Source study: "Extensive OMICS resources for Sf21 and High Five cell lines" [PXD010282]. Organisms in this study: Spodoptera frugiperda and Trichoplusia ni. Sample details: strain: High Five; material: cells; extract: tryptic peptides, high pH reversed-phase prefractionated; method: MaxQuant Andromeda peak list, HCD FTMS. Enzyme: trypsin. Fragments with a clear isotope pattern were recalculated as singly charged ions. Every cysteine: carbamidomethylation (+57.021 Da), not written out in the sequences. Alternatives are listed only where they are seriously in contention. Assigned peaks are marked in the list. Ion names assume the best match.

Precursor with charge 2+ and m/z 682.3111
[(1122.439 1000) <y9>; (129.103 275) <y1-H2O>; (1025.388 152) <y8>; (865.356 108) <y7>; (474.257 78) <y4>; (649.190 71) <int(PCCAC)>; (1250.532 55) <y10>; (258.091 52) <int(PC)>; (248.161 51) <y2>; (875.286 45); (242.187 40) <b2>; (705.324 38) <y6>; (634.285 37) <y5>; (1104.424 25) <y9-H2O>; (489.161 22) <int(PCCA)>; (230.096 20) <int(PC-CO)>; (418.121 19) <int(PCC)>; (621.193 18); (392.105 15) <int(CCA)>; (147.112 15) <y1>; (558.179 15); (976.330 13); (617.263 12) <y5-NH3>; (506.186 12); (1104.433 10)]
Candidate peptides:
- LKPCCACPETK | secure
Mods: only the fixed ones | Elemental formula: C55H94N16O18S3 | Calculated monoisotopic mass: 1362.6094 Da | Cleavages seen: 9 of 10 | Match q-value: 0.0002 | From protein: Cytochrome c oxidase copper chaperone (SFRICE_022605, A0A2H1WXW4) | Residues: 27-37 | Species: Spodoptera frugiperda | Residues the ladder does not order: P8-E9